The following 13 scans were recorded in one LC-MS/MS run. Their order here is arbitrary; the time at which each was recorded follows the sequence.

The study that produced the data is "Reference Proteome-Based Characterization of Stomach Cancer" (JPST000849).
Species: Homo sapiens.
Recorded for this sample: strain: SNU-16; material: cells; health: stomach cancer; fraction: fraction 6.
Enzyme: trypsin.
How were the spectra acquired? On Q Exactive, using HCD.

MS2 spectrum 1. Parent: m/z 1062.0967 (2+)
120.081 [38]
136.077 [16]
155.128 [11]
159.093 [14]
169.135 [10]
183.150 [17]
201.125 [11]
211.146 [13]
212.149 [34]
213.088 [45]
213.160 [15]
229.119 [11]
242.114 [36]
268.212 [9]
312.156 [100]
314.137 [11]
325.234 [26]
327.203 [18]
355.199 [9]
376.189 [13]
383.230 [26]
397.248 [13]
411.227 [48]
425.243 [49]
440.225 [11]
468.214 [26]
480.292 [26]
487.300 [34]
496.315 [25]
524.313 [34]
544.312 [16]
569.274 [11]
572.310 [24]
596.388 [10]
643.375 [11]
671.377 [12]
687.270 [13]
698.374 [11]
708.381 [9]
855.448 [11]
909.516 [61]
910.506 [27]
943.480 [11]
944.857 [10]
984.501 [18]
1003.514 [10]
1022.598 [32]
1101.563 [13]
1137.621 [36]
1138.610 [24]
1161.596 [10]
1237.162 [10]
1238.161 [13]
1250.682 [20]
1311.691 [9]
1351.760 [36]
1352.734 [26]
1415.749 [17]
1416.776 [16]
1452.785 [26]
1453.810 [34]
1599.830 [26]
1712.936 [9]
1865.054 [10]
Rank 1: VPDVLFTTIDLPTDATVIGK(+8), 0.99
Explained peaks: 155.128: y(1), 212.149: y(2), 325.234: y(3), 596.388: y(6), 909.516: y(9), 1022.598: y(10), 1137.621: y(11), 1351.760: y(13), 1452.785: y(14), 1712.936: y(16), 312.156: b(3), 411.227: b(4), 524.313: b(5), 671.377: b(6), 169.135: a(2), 383.230: a(4), 496.315: a(5), 314.137: internal PTD, 425.243: internal PDVL, 572.310: internal PDVLF, 120.081: imm F
Retention time: 95.9 min

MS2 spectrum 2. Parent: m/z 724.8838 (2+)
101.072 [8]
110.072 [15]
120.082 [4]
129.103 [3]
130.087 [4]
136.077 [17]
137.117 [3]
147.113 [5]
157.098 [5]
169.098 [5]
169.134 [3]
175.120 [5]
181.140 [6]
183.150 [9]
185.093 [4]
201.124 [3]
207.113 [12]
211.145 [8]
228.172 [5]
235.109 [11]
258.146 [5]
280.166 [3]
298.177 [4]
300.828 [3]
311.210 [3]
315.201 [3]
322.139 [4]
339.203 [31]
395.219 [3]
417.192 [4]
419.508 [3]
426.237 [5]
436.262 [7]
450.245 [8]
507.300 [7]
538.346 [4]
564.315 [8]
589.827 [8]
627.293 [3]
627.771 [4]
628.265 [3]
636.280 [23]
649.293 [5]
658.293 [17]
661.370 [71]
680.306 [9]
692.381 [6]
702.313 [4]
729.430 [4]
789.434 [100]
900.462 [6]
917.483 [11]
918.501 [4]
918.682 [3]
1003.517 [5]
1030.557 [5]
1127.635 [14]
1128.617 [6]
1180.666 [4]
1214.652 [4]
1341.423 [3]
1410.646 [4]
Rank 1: SFSPLQPGQAPTGR(+6), 0.99
Explained peaks: 181.140: y(1), 339.203: y(3), 436.262: y(4), 507.300: y(5), 692.381: y(7), 789.434: y(8), 395.219: y(8)++, 917.483: y(9), 1030.557: y(10), 1127.635: y(11), 564.315: y(11)++, 1214.652: y(12), 235.109: b(2), 322.139: b(3), 900.462: y(9)-NH3, 450.245: y(9)-H2O++, 207.113: a(2), 157.098: internal SP-CO, 169.098: internal AP, 183.150: internal PL-CO, 185.093: internal SP, 211.145: internal PL, 280.166: internal SPL-H2O, 298.177: internal SPL, 426.237: internal SPLQ, 101.072: imm Q, 120.082: imm F
Retention time: 52.7 min

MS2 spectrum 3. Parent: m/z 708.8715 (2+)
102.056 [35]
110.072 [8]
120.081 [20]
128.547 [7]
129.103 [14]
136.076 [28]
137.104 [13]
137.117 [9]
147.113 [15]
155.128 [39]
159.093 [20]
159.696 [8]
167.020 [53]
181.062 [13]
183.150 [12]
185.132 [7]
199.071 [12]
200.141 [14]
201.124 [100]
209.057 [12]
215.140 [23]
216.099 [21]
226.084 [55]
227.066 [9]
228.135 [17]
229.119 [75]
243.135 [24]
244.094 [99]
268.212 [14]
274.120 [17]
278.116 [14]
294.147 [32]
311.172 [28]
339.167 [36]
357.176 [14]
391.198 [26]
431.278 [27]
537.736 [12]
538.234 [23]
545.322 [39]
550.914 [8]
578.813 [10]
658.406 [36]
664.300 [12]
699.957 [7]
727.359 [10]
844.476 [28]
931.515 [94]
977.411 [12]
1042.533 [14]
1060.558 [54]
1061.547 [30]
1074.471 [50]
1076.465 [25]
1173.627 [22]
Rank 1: ENLESWLNYLK(+8), 0.99
Explained peaks: 155.128: y(1), 268.212: y(2), 431.278: y(3), 545.322: y(4), 658.406: y(5), 844.476: y(6), 931.515: y(7), 1060.558: y(8), 1173.627: y(9), 244.094: b(2), 357.176: b(3), 137.117: y(1)-H2O, 1042.533: y(8)-H2O, 578.813: y(9)-NH3++, 226.084: b(2)-H2O, 227.066: b(2)-NH3, 339.167: b(3)-H2O, 102.056: a(1), 216.099: a(2), 200.141: internal NL-CO, 215.140: internal LE-CO, 228.135: internal NL, 243.135: internal LE, 274.120: internal SW, 278.116: internal NY, 391.198: internal LNY, 136.076: imm Y, 159.093: imm W
Retention time: 95.2 min

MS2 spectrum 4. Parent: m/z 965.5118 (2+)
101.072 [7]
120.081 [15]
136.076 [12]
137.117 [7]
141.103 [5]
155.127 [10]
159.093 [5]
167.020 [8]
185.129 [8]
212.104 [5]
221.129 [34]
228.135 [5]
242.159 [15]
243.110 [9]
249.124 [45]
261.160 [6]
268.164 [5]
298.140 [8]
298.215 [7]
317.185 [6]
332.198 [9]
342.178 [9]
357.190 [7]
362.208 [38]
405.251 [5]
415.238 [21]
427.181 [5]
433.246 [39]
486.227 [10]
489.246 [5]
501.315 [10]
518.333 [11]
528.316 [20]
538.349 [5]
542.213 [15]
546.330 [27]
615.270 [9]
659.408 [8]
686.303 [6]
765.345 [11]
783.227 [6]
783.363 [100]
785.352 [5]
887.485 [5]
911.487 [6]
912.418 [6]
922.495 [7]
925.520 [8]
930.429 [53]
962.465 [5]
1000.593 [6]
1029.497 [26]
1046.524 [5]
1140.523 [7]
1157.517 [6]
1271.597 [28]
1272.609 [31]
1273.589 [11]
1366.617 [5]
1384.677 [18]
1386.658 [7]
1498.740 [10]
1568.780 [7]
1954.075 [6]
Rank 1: TFLALINQVFPAEEDSK(+8), 0.99
Explained peaks: 155.127: y(1), 242.159: y(2), 357.190: y(3), 486.227: y(4), 615.270: y(5), 686.303: y(6), 783.363: y(7), 930.429: y(8), 1029.497: y(9), 1271.597: y(11), 1384.677: y(12), 1568.780: y(14), 249.124: b(2), 362.208: b(3), 433.246: b(4), 546.330: b(5), 659.408: b(6), 1000.593: b(9), 137.117: y(1)-H2O, 765.345: y(7)-H2O, 912.418: y(8)-H2O, 1140.523: y(10)-NH3, 415.238: b(4)-H2O, 528.316: b(5)-H2O, 221.129: a(2), 405.251: a(4), 518.333: a(5), 185.129: internal LA, 228.135: internal IN, 243.110: internal NQ, 261.160: internal FL, 298.140: internal PAE, 298.215: internal LAL, 332.198: internal FLA, 342.178: internal NQV, 427.181: internal PAEE, 489.246: internal NQVF, 542.213: internal PAEED, 101.072: imm Q, 120.081: imm F, 1272.609: y(11) 13C
Retention time: 97.3 min

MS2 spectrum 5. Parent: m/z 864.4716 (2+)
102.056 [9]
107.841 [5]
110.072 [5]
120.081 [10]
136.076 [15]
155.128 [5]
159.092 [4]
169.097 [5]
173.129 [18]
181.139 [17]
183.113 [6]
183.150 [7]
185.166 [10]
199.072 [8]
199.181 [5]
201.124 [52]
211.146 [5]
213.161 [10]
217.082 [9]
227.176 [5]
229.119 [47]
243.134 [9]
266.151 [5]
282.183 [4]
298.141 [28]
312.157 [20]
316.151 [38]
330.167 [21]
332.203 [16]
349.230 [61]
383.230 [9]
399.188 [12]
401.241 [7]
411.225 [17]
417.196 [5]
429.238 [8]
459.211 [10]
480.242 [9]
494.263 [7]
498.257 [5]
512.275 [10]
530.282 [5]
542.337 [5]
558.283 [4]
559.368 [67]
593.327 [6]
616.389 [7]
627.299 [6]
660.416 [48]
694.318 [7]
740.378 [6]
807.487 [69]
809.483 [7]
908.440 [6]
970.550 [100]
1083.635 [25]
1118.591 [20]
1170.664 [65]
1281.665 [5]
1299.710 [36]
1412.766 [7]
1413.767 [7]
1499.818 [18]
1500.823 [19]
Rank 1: VESLESLYFTPIPAR(+6), 0.99
Explained peaks: 181.139: y(1), 349.230: y(3), 559.368: y(5), 660.416: y(6), 807.487: y(7), 970.550: y(8), 1083.635: y(9), 1170.664: y(10), 1299.710: y(11), 1499.818: y(13), 229.119: b(2), 316.151: b(3), 429.238: b(4), 558.283: b(5), 332.203: y(3)-NH3, 542.337: y(5)-NH3, 298.141: b(3)-H2O, 411.225: b(4)-H2O, 627.299: b(6)-H2O, 740.378: b(7)-H2O, 201.124: a(2), 401.241: a(4), 530.282: a(5), 169.097: internal PA, 183.150: internal PI-CO, 199.072: internal ES-H2O, 211.146: internal PI, 217.082: internal ES, 243.134: internal LE, 282.183: internal IPA, 312.157: internal ESL-H2O, 330.167: internal ESL, 417.196: internal SLES, 459.211: internal ESLE, 102.056: imm E, 120.081: imm F, 136.076: imm Y, 1500.823: y(13) 13C
Retention time: 91.2 min

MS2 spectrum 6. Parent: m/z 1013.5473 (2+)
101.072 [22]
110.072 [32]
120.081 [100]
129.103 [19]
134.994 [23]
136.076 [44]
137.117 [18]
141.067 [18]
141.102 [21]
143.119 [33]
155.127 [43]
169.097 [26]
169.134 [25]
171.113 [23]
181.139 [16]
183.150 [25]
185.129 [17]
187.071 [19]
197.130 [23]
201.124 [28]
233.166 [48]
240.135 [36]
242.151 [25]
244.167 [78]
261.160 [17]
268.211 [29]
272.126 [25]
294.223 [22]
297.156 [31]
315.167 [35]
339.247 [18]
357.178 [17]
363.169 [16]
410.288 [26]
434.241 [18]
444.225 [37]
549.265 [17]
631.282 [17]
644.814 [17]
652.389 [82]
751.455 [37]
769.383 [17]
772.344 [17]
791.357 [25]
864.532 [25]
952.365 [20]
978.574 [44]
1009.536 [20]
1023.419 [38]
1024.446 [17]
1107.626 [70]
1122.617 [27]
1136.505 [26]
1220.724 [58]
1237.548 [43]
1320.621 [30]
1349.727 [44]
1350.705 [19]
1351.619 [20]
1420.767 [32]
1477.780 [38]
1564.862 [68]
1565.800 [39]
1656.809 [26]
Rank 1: GTVGFSGAELENLVNQAALK(+8), 0.90
Explained peaks: 155.127: y(1), 268.211: y(2), 339.247: y(3), 410.288: y(4), 652.389: y(6), 751.455: y(7), 864.532: y(8), 978.574: y(9), 1107.626: y(10), 1220.724: y(11), 1349.727: y(12), 1420.767: y(13), 1564.862: y(15), 315.167: b(4), 549.265: b(6), 137.117: y(1)-H2O, 141.067: b(2)-H2O, 240.135: b(3)-H2O, 297.156: b(4)-H2O, 444.225: b(5)-H2O, 185.129: internal AL, 201.124: internal TV, 357.178: internal LEN, 363.169: internal FSGA, 101.072: imm Q, 120.081: imm F
Retention time: 94.4 min

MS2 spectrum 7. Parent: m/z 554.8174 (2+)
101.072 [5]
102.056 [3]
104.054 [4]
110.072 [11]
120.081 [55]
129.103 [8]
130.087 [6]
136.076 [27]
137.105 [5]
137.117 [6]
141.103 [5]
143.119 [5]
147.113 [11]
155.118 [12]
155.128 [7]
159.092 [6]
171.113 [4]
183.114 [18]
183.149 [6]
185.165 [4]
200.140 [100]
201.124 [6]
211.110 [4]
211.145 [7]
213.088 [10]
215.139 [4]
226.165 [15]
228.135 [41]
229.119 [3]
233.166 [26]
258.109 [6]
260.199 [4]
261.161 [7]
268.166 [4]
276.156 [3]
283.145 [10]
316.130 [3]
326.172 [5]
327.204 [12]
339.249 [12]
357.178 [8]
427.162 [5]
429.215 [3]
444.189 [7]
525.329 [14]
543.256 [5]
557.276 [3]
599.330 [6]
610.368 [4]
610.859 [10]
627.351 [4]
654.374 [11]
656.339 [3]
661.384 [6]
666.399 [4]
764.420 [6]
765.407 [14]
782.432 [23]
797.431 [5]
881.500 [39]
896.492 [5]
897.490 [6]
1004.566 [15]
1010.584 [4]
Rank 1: NLVQEWLAK(+8), 0.99
Explained peaks: 155.128: y(1), 226.165: y(2), 339.249: y(3), 525.329: y(4), 654.374: y(5), 782.432: y(6), 881.500: y(7), 228.135: b(2), 327.204: b(3), 137.117: y(1)-H2O, 764.420: y(6)-H2O, 765.407: y(6)-NH3, 211.110: b(2)-NH3, 200.140: a(2), 258.109: internal QE, 316.130: internal EW, 357.178: internal VQE, 429.215: internal EWL, 444.189: internal QEW, 543.256: internal VQEW, 557.276: internal QEWL, 101.072: imm Q, 102.056: imm E, 159.092: imm W
Retention time: 88.2 min

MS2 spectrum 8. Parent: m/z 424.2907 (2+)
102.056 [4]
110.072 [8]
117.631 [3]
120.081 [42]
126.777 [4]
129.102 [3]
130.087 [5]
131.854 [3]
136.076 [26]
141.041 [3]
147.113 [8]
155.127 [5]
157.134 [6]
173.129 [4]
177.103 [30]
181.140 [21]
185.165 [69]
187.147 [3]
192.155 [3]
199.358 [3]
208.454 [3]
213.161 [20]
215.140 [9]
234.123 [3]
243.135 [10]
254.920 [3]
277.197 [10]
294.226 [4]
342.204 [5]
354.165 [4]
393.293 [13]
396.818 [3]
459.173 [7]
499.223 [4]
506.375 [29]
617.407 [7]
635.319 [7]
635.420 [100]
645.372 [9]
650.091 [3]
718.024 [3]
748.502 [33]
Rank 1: VLELVLR(+6), 0.99
Explained peaks: 181.140: y(1), 294.226: y(2), 393.293: y(3), 506.375: y(4), 635.420: y(5), 748.502: y(6), 213.161: b(2), 342.204: b(3), 277.197: y(2)-NH3, 617.407: y(5)-H2O, 185.165: a(2), 215.140: internal LE-CO, 243.135: internal LE, 102.056: imm E
Retention time: 69.4 min

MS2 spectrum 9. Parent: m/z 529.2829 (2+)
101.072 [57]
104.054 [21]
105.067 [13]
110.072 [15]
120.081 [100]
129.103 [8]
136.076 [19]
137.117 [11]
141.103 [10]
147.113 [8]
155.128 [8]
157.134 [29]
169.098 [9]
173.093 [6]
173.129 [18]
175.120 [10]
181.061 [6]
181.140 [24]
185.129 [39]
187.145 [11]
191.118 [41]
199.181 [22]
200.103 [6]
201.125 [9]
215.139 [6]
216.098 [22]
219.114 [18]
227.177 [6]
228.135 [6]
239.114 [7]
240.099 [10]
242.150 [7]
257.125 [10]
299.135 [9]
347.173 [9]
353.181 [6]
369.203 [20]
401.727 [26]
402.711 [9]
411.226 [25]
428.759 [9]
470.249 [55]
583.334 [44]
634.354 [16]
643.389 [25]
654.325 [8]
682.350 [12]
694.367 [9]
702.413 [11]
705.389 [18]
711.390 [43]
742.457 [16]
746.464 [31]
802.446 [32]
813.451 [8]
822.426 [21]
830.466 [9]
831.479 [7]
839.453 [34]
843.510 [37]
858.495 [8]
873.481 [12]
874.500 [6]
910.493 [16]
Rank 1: FAQQITGMR(+6), 0.99
Explained peaks: 181.140: y(1), 369.203: y(3), 470.249: y(4), 583.334: y(5), 711.390: y(6), 839.453: y(7), 910.493: y(8), 219.114: b(2), 347.173: b(3), 694.367: y(6)-NH3, 822.426: y(7)-NH3, 411.226: y(7)-H2O++, 191.118: a(2), 187.145: internal IT-CO, 200.103: internal AQ, 215.139: internal IT, 242.150: internal QI, 257.125: internal QQ, 101.072: imm Q, 104.054: imm M, 120.081: imm F
Retention time: 41.3 min

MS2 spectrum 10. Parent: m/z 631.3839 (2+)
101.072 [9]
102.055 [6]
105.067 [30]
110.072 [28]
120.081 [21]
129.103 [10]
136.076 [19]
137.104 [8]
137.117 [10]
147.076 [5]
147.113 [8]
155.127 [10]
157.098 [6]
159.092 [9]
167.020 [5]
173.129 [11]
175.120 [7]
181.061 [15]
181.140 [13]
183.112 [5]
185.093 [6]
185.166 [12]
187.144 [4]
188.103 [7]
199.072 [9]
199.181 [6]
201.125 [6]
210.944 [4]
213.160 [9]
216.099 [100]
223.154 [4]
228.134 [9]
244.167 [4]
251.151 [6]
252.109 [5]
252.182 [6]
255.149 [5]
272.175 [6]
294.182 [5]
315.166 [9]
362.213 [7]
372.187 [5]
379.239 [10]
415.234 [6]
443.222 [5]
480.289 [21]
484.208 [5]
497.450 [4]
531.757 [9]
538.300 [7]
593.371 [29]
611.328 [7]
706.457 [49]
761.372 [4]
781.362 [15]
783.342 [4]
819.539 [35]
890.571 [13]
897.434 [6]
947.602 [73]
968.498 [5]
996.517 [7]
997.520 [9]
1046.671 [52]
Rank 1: SQVGAIIITPTR(+6), 0.99
Explained peaks: 181.140: y(1), 379.239: y(3), 480.289: y(4), 593.371: y(5), 706.457: y(6), 819.539: y(7), 890.571: y(8), 947.602: y(9), 1046.671: y(10), 216.099: b(2), 315.166: b(3), 372.187: b(4), 443.222: b(5), 362.213: y(3)-NH3, 199.072: b(2)-NH3, 538.300: b(6)-H2O, 188.103: a(2), 129.103: internal VG-CO, 157.098: internal VG, 228.134: internal QV, 101.072: imm Q
Retention time: 60.0 min

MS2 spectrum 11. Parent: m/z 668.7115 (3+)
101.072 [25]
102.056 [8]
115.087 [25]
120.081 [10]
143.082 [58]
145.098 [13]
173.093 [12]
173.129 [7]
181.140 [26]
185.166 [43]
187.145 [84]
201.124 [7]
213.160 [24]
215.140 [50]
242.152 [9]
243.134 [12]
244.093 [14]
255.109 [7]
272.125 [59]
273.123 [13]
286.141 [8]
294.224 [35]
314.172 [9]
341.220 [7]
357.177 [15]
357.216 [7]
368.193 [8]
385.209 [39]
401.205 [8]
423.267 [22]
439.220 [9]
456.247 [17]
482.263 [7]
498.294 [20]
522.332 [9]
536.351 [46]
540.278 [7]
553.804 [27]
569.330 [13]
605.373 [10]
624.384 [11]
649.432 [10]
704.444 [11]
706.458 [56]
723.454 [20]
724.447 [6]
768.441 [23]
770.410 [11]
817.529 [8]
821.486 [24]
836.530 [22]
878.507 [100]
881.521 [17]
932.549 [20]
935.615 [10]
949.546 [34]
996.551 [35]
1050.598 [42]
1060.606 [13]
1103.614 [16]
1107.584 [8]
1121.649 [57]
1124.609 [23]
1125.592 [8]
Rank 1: AAELIANSLATAGDGLIELR(+6), 0.99
Explained peaks: 181.140: y(1), 294.224: y(2), 423.267: y(3), 536.351: y(4), 649.432: y(5), 706.458: y(6), 821.486: y(7), 878.507: y(8), 949.546: y(9), 1050.598: y(10), 143.082: b(2), 272.125: b(3), 385.209: b(4), 498.294: b(5), 569.330: b(6), 770.410: b(8), 1103.614: y(11)-H2O, 115.087: a(2), 357.216: a(4), 145.098: internal AT-CO, 173.093: internal AT, 173.129: internal SL-CO, 201.124: internal SL, 215.140: internal EL-CO, 243.134: internal EL, 244.093: internal AGD, 255.109: internal ANS-H2O, 273.123: internal ANS, 286.141: internal DGL, 314.172: internal AEL, 102.056: imm E
Retention time: 94.4 min

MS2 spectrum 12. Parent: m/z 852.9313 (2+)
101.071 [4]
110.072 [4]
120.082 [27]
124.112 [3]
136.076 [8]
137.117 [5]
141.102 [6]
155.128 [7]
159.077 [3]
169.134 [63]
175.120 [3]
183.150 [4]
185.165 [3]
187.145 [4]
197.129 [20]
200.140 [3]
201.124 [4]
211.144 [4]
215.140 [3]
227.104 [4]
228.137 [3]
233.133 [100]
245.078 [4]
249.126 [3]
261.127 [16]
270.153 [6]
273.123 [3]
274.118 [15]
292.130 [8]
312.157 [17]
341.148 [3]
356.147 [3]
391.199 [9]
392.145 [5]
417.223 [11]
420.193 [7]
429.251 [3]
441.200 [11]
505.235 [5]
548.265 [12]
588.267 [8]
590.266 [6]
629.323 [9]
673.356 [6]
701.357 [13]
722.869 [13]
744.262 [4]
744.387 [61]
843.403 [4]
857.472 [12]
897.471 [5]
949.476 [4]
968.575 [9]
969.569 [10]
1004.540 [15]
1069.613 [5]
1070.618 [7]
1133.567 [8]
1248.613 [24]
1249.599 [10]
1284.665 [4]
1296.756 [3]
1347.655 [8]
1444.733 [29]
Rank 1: M(ox)LPVDEFLPVMFDK(+8), 0.99
Explained peaks: 155.128: y(1), 270.153: y(2), 417.223: y(3), 548.265: y(4), 744.387: y(6), 857.472: y(7), 1004.540: y(8), 1248.613: y(10), 1444.733: y(12), 722.869: y(12)++, 261.127: b(2), 137.117: y(1)-H2O, 629.323: y(5)-H2O, 197.129: b(2)-CH4SO, 897.471: b(8)-CH4SO, 233.133: a(2), 183.150: internal LP-CO, 211.144: internal LP, 245.078: internal DE, 312.157: internal PVD, 392.145: internal DEF, 441.200: internal PVDE, 505.235: internal DEFL, 588.267: internal PVDEF, 590.266: internal PVMFD, 701.357: internal PVDEFL, 120.082: imm F
Retention time: 97.2 min

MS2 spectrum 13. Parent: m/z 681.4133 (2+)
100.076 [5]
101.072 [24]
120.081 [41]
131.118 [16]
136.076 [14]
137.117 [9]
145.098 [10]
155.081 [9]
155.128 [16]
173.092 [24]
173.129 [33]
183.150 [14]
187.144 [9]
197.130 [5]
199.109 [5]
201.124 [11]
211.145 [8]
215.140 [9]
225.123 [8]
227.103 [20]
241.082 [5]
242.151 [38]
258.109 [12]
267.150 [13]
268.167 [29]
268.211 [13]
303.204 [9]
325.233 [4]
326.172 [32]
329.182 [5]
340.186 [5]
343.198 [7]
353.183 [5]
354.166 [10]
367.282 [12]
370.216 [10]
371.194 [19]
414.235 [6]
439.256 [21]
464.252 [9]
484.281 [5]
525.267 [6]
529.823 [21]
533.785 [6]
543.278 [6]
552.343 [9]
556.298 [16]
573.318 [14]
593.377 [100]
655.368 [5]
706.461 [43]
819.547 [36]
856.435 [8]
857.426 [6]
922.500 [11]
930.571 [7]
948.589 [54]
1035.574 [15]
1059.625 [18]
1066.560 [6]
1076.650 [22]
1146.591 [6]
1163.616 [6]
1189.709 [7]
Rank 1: ATLQEILPEVLK(+8), 0.99
Explained peaks: 155.128: y(1), 268.211: y(2), 367.282: y(3), 593.377: y(5), 706.461: y(6), 819.547: y(7), 948.589: y(8), 1076.650: y(9), 173.092: b(2), 414.235: b(4), 543.278: b(5), 137.117: y(1)-H2O, 930.571: y(8)-H2O, 1059.625: y(9)-NH3, 529.823: y(9)-H2O++, 155.081: b(2)-H2O, 268.167: b(3)-H2O, 525.267: b(5)-H2O, 145.098: a(2), 183.150: internal LP-CO, 187.144: internal TL-CO, 197.130: internal TL-H2O, 199.109: internal PE-CO, 211.145: internal LP, 215.140: internal TL, 227.103: internal PE, 242.151: internal LQ, 258.109: internal QE, 326.172: internal PEV, 340.186: internal LPE, 343.198: internal TLQ, 353.183: internal LQE-H2O, 371.194: internal LQE, 439.256: internal LPEV, 484.281: internal LQEI, 101.072: imm Q
Retention time: 92.5 min